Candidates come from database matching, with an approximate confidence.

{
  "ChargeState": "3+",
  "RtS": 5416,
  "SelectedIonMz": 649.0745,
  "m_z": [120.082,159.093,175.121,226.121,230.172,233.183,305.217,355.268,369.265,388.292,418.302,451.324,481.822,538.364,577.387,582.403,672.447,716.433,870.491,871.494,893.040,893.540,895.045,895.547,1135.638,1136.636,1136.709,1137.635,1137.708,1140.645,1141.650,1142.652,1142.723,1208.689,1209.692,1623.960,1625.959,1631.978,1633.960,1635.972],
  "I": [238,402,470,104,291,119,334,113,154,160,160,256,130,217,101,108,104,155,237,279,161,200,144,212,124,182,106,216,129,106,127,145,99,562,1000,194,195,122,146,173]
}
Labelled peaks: immonium W (159.09), y1 (175.12), int(PGA) (226.12), whole tag (305.22), b1 2+ (369.27), b4 2+ (481.82), b5 2+ (538.36), y7 (870.49), y11 (1208.69)
Best match: (tmtpro)-K(tmtpro)PGALPVAWLER (prob. 0.90)
PTMs: a TMTpro tag on the N-terminus and a TMTpro tag on K1
Monoisotopic mass: 1944.1806 Da
Precursor error: +10.8 ppm
Explained intensity: 31%
Cleavages seen: 4 of 11
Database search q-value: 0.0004
Protein match: GPI-anchor transamidase component GPAA1 (Gpaa1, Q9WTK3)
Protein's organism: Mus musculus

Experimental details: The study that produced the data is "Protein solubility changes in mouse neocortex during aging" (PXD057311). The sample analysed here came from Mus musculus. Conditions of this sample: run type: fraction series; material: neocortex; fraction: basic pH fraction 30. The protein sample was treated with trypsin for digestion. Spectra were acquired by HCD fragmentation; the instrument was Orbitrap Exploris 480.